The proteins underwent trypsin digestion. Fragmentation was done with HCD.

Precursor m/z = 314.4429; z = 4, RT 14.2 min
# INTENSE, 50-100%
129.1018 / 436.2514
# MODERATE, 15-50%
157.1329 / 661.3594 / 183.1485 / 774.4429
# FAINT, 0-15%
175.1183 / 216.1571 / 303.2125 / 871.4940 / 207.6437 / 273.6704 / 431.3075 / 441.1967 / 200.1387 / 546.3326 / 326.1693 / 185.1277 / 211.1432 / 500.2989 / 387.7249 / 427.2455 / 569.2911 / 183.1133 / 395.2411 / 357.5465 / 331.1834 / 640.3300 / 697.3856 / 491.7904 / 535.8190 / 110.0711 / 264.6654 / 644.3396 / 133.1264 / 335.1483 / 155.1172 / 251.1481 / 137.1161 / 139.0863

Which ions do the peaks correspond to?
y1 (175.1183), y2 (303.2125), y3 (431.3075), y3^2+ (216.1571), y4 (546.3326), y4^2+ (273.6704), y5 (661.3594), y5^2+ (331.1834), y6 (774.4429), y6^2+ (387.7249), y7 (871.4940), y7^2+ (436.2514), y8^2+ (500.2989), y9^2+ (535.8190), y9^3+ (357.5465), y10^3+ (395.2411), b2 (185.1277), y3-NH3^2+ (207.6437), y4-H2O^2+ (264.6654), y5-NH3 (644.3396), y7-H2O^2+ (427.2455), y8-NH3^2+ (491.7904), a2 (157.1329), int(PL-CO) (183.1485), int(AK) (200.1387), int(PL) (211.1432), int(PLD) (326.1693), int(PLDD) (441.1967), int(PLDDK) (569.2911), int(PLDDKK) (697.3856)

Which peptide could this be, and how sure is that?
ALAKPLDDKKR, almost certain

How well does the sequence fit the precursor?
The m/z calculates to 314.4437, so the error is -2.4 ppm.

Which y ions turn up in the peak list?
y1, y2, y3, y4, y5, y6, y7, y8, y9 and y10.

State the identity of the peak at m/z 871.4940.
The peak at m/z 871.4940 is assigned to y7, which represents the last 7 residues (PLDDKKR), charge 1+.